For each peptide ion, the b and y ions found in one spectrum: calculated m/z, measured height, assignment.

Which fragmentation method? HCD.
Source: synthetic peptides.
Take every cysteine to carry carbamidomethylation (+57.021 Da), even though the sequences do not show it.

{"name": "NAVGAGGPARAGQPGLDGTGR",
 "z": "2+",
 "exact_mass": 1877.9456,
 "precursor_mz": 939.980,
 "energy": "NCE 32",
 "mz": [175.119,186.087,285.156,333.188,342.177,390.210,505.237,676.855,705.366,733.877,772.395,797.906,847.440,851.448,882.959,900.453,922.485,957.475,979.507,1028.512,1107.565,1374.724,1489.751,1704.841],
 "intensity": [7,8,8,2,3,100,5,4,4,4,15,4,4,4,3,2,9,6,4,10,17,4,78,4],
 "annotation": ["y1","b2","b3","y3","b4","y4","y5","y14(2+)","y15(2+)","y16(2+)","y8","y18(2+)","y19(2+)","b10","y20(2+)","y9","b11","y10","b12","y11","b13","b16","b17","b20"]}

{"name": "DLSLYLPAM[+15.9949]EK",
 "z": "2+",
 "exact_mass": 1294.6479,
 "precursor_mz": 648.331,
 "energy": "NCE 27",
 "mz": [147.113,229.118,276.155,296.144,316.150,423.191,429.234,434.218,494.228,534.276,590.818,591.281,592.298,704.365,705.382,867.428,980.512,1067.544],
 "intensity": [2,31,1,1,29,4,10,2,3,2,1,100,32,49,18,73,16,27],
 "annotation": ["y1","b2","y2","y5(2+)","b3","y3","b4","y7(2+)","y4","y9(2+)","y10(2+)","y5","b5","y6","b6","y7","y8","y9"]}

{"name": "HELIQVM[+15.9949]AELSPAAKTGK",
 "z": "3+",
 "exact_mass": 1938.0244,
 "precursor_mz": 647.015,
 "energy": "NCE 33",
 "mz": [147.113,267.109,305.182,311.171,336.706,360.706,380.222,433.277,434.223,469.742,493.277,504.314,534.263,621.336,672.404,718.366,720.404,759.436,867.439,868.456,872.520,938.476,1067.519,1072.600],
 "intensity": [69,27,13,23,38,41,13,21,77,16,42,14,13,76,100,14,74,85,21,16,32,20,38,15],
 "annotation": ["y1","b2","y3","b5(2+)","y7(2+)","b6(2+)","y8(2+)","y4","b7(2+)","b8(2+)","b4","y5","b9(2+)","b5","y7","b13(2+)","b6","y8","b7","b16(2+)","y9","b8","b9","y11"]}

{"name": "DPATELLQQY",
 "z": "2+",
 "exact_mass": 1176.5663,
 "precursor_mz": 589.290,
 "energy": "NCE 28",
 "mz": [182.081,310.140,514.214,627.298,740.383,868.441],
 "intensity": [100,24,17,82,61,18],
 "annotation": ["y1","y2","b5","b6","b7","b8"]}

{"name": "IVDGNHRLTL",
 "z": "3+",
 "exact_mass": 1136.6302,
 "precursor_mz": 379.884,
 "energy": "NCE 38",
 "mz": [132.102,213.160,233.150,320.200,377.222,405.733,463.246,502.335,639.394,753.437,810.458,925.485],
 "intensity": [40,7,41,34,5,15,18,76,84,22,100,71],
 "annotation": ["y1","b2","y2","y5(2+)","y6(2+)","y7(2+)","y8(2+)","y4","y5","y6","y7","y8"]}

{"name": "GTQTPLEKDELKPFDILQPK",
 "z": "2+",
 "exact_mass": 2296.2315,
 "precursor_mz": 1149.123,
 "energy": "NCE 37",
 "mz": [147.113,159.076,244.166,287.135,372.224,388.183,485.235,485.308,598.392,727.362,907.009,955.535,957.540,970.484,1085.635,1099.527,1198.719,1212.611,1327.762,1340.706,1442.789,1570.884],
 "intensity": [18,7,100,11,13,31,5,9,11,11,4,13,35,5,15,15,5,15,8,9,11,7],
 "annotation": ["y1","b2","y2","b3","y3","b4","b5","y4","y5","b7","y15(2+)","y16(2+)","y8","b9","y9","b10","y10","b11","y11","b12","y12","y13"]}

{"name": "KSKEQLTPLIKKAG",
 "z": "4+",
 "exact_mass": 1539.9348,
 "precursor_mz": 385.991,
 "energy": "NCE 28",
 "mz": [147.076,202.137,216.134,237.140,242.834,258.679,275.171,301.169,314.211,315.221,357.711,363.747,403.266,408.235,414.271,442.610,456.761,470.813,471.621,513.303,516.350,534.842,599.364,601.330,629.434,714.414,726.487,815.462,827.535,1025.599],
 "intensity": [6,3,11,2,1,16,42,1,1,2,3,85,91,30,28,8,21,9,100,9,51,3,10,1,9,1,25,2,2,1],
 "annotation": ["y2","y4(2+)","b2","b4(2+)","y7(3+)","y5(2+)","y3","b5(2+)","y9(3+)","y6(2+)","b6(2+)","y7(2+)","y4","b7(2+)","y8(2+)","y12(3+)","b8(2+)","y9(2+)","y13(3+)","b9(2+)","y5","y10(2+)","y11(2+)","b5","y6","b6","y7","b7","y8","b9"]}

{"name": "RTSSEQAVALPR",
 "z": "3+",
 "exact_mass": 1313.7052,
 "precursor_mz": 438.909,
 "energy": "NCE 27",
 "mz": [136.589,175.119,193.132,258.156,272.172,278.184,281.135,313.703,345.164,377.732,380.683,385.256,430.217,432.220,456.293,555.361,561.263,626.398,689.321,754.457,760.358,859.427,930.464],
 "intensity": [1,5,1,1,15,5,6,1,9,1,14,20,2,12,100,46,35,30,34,2,44,2,1],
 "annotation": ["y2(2+)","y1","y3(2+)","b2","y2","y5(2+)","b5(2+)","y6(2+)","b6(2+)","y7(2+)","b7(2+)","y3","b8(2+)","b4","y4","y5","b5","y6","b6","y7","b7","b8","b9"]}

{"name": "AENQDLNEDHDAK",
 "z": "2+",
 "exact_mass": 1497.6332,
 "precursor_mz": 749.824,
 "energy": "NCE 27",
 "mz": [147.113,201.087,218.150,315.130,333.177,443.188,470.236,471.220,558.215,585.263,592.763,649.784,671.299,714.305,785.342,828.348,914.385,941.432,1029.412,1056.459,1166.471,1184.518,1281.498,1298.561,1352.535],
 "intensity": [10,25,33,17,17,9,21,5,18,16,8,100,7,40,3,46,4,39,3,61,10,15,29,16,11],
 "annotation": ["y1","b2","y2","b3","y3","b4","y4","y8(2+)","b5","y5","y10(2+)","y11(2+)","b6","y6","b7","y7","b8","y8","b9","y9","b10","y10","b11","y11","b12"]}

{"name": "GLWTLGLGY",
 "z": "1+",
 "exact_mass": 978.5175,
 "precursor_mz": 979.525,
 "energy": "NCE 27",
 "mz": [171.113,239.103,352.187,357.192,409.208,458.240,522.292,571.324,623.340,628.345,741.429,798.451,809.419],
 "intensity": [8,15,13,37,11,100,49,47,32,95,91,37,21],
 "annotation": ["b2","y2","y3","b3","y4","b4","y5","b5","y6","b6","b7","b8","y7"]}

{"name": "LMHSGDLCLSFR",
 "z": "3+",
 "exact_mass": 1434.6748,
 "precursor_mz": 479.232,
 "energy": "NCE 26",
 "mz": [175.119,205.113,261.655,321.139,322.187,341.671,377.681,382.191,409.219,457.697,469.223,522.303,526.244,641.271,661.803,682.334,754.355,795.418,914.386],
 "intensity": [12,2,7,8,12,15,7,4,94,7,2,100,1,42,2,36,40,1,22],
 "annotation": ["y1","y3(2+)","y4(2+)","b6(2+)","y2","y5(2+)","b7(2+)","b3","y3","b8(2+)","b4","y4","b5","b6","y11(2+)","y5","b7","y6","b8"]}

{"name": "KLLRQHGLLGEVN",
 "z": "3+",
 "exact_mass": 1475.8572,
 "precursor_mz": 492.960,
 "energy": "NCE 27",
 "mz": [133.061,232.129,242.186,388.748,417.259,473.801,511.371,530.343,558.854,623.375,639.430,672.909,674.888,776.489,833.510,946.594,1059.679,1245.743],
 "intensity": [48,6,1,1,1,6,1,11,8,100,1,57,1,2,1,1,1,1],
 "annotation": ["y1","y2","b2","b6(2+)","b7(2+)","b8(2+)","b4","b9(2+)","b10(2+)","b11(2+)","b5","b12(2+)","y12(2+)","b6","b7","b8","b9","b11"]}

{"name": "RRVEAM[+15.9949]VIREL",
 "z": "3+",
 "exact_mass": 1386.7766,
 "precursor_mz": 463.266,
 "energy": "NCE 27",
 "mz": [132.102,157.108,261.145,265.668,271.164,306.682,380.200,388.720,417.246,429.734,486.276,530.330,612.358,629.398,776.433,847.471],
 "intensity": [23,10,6,9,92,15,25,11,37,34,47,100,8,80,12,20],
 "annotation": ["y1","b2(2+)","y2","y4(2+)","b4(2+)","b5(2+)","b6(2+)","y6(2+)","y3","b7(2+)","b8(2+)","y4","b5","y5","y6","y7"]}

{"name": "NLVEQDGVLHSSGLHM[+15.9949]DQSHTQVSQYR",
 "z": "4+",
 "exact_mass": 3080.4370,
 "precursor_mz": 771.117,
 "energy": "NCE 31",
 "mz": [175.119,228.134,327.203,456.245,509.757,553.273,553.285,617.302,652.341,699.331,705.320,743.015,748.333,780.400,795.045,816.863,833.387,876.074,881.448,901.916,919.088,945.432,952.111,988.948,988.960,1018.506,1057.477,1105.538,1105.564,1114.019,1192.064,1233.597,1249.578],
 "intensity": [4,66,41,4,4,15,15,13,11,5,22,13,14,14,32,11,31,28,27,6,86,19,100,41,41,13,36,13,13,27,9,6,11],
 "annotation": ["y1","b2","b3","b4","y8(2+)","y4","b10(2+)","y10(2+)","y5","b6","y18(3+)","y19(3+)","y12(2+)","y6","y21(3+)","y13(2+)","y22(3+)","y23(3+)","y7","y15(2+)","y24(3+)","y16(2+)","y25(3+)","y17(2+)","b18(2+)","y8","y18(2+)","y9","b10","y19(2+)","y21(2+)","y10","y22(2+)"]}